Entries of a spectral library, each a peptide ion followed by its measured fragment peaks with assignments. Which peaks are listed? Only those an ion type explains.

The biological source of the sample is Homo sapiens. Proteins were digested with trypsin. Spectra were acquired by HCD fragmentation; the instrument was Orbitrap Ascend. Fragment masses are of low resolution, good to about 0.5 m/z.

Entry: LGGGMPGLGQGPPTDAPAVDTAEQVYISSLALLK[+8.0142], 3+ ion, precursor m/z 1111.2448
1658.86 [24][y15] 1574.75 [18][b18] 1442.78 [14][y13] 1407.57 [25][b16 isotope] 1406.74 [59][b16]
1371.78 [33][y12] 1242.71 [33][y11] 1225.73 [24][y11-NH3] 1204.22 [28][y23^2] 1159.49 [23][b25^2]
1114.71 [41][y10] 1096.70 [13][y10-H2O] 1016.61 [22][y9 isotope] 1015.65 [100][y9] 963.72 [19][y18^2]
926.64 [17][b11 isotope] 925.51 [45][b11] 869.40 [14][b10 isotope] 868.55 [34][b10] 852.63 [35][y8]
739.49 [58][y7] 683.44 [27][b8] 652.53 [41][y6] 635.40 [14][y6-NH3] 513.26 [14][b6]
452.28 [18][y4] 416.17 [34][b5] 388.18 [20][a5] 381.31 [21][y3]
Estimated probability: 99%

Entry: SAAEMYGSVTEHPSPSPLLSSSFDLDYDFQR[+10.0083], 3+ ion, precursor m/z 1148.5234
1585.72 [28][y13-NH3] 1489.55 [40][y12] 1477.72 [100][y26^2] 1402.41 [31][y11] 1315.49 [66][y10]
1274.50 [31][y22^2] 1150.60 [28][y20-H2O^2] 1090.92 [28][y19^2] 1081.49 [30][y8] 966.52 [41][y7]
738.35 [42][y5] 575.34 [28][y4] 230.22 [41][b3] 185.11 [32][y1]
Estimated probability: 99%

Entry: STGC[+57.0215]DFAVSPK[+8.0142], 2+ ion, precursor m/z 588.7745
988.48 [100][y9] 970.58 [4][y9-H2O] 931.49 [21][y8] 771.47 [52][y7] 753.44 [4][y7-H2O]
656.43 [27][y6] 650.30 [9][b6-H2O] 638.34 [4][y6-H2O] 579.80 [18][parent-H2O^2] 521.22 [3][b5]
509.36 [20][y5] 503.13 [6][b5-H2O] 466.15 [10][y8^2] 438.33 [12][y4] 339.17 [59][y3]
252.16 [32][y2] 234.18 [5][y2-H2O] 228.06 [8][b3-H2O] 189.09 [18][b2] 171.07 [10][b2-H2O]
161.07 [24][a2] 155.10 [9][y1] 137.08 [11][y1-H2O]
Estimated probability: 99%

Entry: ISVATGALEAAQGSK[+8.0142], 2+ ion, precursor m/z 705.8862
1297.68 [9][y14] 1210.66 [22][y13] 1111.64 [76][y12] 1093.59 [18][y12-H2O] 1040.56 [86][y11]
984.60 [10][b11] 939.49 [100][y10] 882.53 [29][y9] 812.57 [8][y8 isotope] 811.51 [52][y8]
699.39 [11][y7 isotope] 698.36 [38][y7] 696.99 [21][parent-H2O^2] 570.38 [11][y6 isotope] 569.34 [42][y6]
511.33 [8][b6-H2O] 498.29 [33][y5] 454.22 [11][b5-H2O] 428.25 [10][y4 isotope] 427.22 [32][y4]
409.22 [10][y4-H2O] 371.16 [15][b4] 300.18 [10][b3] 299.20 [17][y3] 282.16 [39][b3-H2O]
242.05 [10][y2] 201.13 [17][b2] 183.10 [13][b2-H2O] 173.08 [16][a2] 155.03 [8][y1]
137.10 [10][y1-H2O]
Estimated probability: 99%

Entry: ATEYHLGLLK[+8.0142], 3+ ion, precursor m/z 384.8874
851.59 [19][y7] 688.44 [25][y6] 551.48 [36][y5] 438.29 [36][y4] 426.18 [38][y7^2]
421.26 [21][y4-NH3] 381.20 [15][y3] 344.68 [20][y6^2] 268.17 [37][y2] 251.11 [18][y2-NH3]
173.13 [36][b2] 155.10 [54][y1] 137.09 [100][y1-H2O] 136.07 [84][imm. Y]
Estimated probability: 99%